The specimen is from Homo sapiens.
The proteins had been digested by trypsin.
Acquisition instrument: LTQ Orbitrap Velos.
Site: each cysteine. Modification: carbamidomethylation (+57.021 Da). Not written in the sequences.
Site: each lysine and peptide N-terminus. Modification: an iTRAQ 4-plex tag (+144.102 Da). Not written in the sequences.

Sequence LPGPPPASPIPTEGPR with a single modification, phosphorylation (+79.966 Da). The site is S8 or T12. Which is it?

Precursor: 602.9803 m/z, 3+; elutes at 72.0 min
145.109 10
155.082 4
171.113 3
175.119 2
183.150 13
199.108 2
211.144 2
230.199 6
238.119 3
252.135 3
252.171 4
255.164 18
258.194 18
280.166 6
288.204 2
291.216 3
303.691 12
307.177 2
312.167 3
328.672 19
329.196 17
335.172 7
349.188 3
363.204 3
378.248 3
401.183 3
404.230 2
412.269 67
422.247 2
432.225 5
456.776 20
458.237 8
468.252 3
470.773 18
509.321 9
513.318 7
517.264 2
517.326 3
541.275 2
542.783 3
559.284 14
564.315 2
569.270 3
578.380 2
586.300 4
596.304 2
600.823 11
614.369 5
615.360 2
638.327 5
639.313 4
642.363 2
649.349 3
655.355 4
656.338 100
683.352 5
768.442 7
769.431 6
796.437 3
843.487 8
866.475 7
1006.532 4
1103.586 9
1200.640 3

The modification is placed on S8, which gives LPGPPPAS(ph)PIPTEGPR. Placement on S8 fits y6(2+) at 328.672, y5 at 559.284 and y6 at 656.338; placement on T12 does not.

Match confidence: near certain
Fragment matches: 656.338 -> y6 | 412.269 -> b3 | 328.672 -> y6(2+) | 258.194 -> b1 | 329.196 -> y3 | 559.284 -> y5 | 183.150 -> int. PI-CO | 600.823 -> y12-H3PO4(2+) | 145.109 -> tag ion | 509.321 -> b4 | 1103.586 -> y11-H3PO4 | 843.487 -> b8-H3PO4 | 458.237 -> y4 | 866.475 -> y8 | 230.199 -> a1 | 638.327 -> y6-H2O | 639.313 -> y6-NH3 | 155.082 -> int. PG | 1006.532 -> y10-H3PO4 | 649.349 -> y13-H3PO4(2+) | 363.204 -> int. PPPA | 252.135 -> int. PGP | 468.252 -> y9-H3PO4(2+) | 312.167 -> y3-NH3 | 349.188 -> int. PGPP | 171.113 -> int. PT-CO | 1200.640 -> y12-H3PO4 | 175.119 -> y1 | 199.108 -> int. PT | 541.275 -> y5-H2O | 211.144 -> int. PI